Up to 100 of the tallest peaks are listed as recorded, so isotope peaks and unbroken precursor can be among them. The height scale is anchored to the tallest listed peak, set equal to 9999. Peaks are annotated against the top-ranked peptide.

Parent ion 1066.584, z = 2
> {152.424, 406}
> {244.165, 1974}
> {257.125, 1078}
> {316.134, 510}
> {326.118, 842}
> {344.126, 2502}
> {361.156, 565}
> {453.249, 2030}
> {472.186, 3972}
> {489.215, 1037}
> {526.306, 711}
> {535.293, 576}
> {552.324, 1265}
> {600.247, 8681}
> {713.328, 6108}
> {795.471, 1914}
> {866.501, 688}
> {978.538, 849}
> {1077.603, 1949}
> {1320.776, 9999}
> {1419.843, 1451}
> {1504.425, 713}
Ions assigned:
m/z 244.165: y2
m/z 795.471: y7
m/z 866.501: y8
m/z 1320.776: y12
m/z 1419.843: y13
m/z 344.126: b3
m/z 472.186: b4
m/z 600.247: b5
m/z 713.328: b6
m/z 326.118: b3-H2O
m/z 316.134: a3
m/z 257.125: QQ internal
m/z 526.306: PMLLA internal
Peptide: C[+39.9949]SLQQLVPMLLAPQNLVPK
How sure: tentative, 40%
Neutral mass: 2131.153 Da

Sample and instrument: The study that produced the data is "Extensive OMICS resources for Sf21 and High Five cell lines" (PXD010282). Species in the dataset: Spodoptera frugiperda and Trichoplusia ni. Experimental condition: strain: High Five; material: cells; extract: tryptic peptides, high pH reversed-phase prefractionated; method: MaxQuant Andromeda peak list, HCD FTMS. Proteins were digested with trypsin. Fragments with a clear isotope pattern were recalculated as singly charged ions.